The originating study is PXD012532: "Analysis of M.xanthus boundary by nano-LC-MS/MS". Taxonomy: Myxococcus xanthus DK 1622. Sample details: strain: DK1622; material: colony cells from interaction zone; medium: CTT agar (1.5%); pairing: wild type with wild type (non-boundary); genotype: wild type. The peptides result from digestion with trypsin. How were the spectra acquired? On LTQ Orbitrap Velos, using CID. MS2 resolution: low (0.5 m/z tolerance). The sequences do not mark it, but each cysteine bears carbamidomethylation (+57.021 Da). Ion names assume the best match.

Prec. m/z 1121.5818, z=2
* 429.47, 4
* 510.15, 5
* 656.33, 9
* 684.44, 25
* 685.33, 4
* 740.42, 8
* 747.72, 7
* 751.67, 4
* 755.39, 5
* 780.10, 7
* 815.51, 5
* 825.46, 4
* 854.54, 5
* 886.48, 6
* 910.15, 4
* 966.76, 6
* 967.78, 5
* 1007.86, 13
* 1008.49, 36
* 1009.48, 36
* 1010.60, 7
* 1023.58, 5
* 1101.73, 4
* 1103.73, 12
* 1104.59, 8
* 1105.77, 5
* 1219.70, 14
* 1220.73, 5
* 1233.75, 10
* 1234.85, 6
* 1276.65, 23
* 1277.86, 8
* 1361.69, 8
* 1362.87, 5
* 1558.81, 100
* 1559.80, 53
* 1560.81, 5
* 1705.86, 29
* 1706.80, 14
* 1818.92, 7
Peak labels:
m/z 656.33: a7
m/z 684.44: b7
m/z 685.33: b7 iso1
m/z 740.42: y6
m/z 780.10: y15^2
m/z 910.15: y17^2
m/z 966.76: b10
m/z 1008.49: y19^2
m/z 1023.58: b11
m/z 1103.73: b12-NH3
m/z 1219.70: y11
m/z 1220.73: y11 iso1
m/z 1233.75: b13
m/z 1234.85: b13 iso1
m/z 1276.65: y12
m/z 1558.81: y15
m/z 1559.80: y15 iso1
m/z 1705.86: y16
m/z 1706.80: y16 iso1
m/z 1818.92: y17
Suggested sequence: GGIPVLFPNAGPLPGDTYSVDR
Estimated probability: 0.90
PTMs: none; Elemental formula: C102H156N26O31; Theoretical neutral mass: 2241.1430 Da; Mass error: +2.7 ppm; Share of listed intensity explained: 72%; Bond coverage: 8 of 21; Precursor neutral mass: 2241.149 Da; Residues whose order the peaks leave open: G1-I3, P4-V5, P8-A10, P12-L13, P14-D16, T17-R22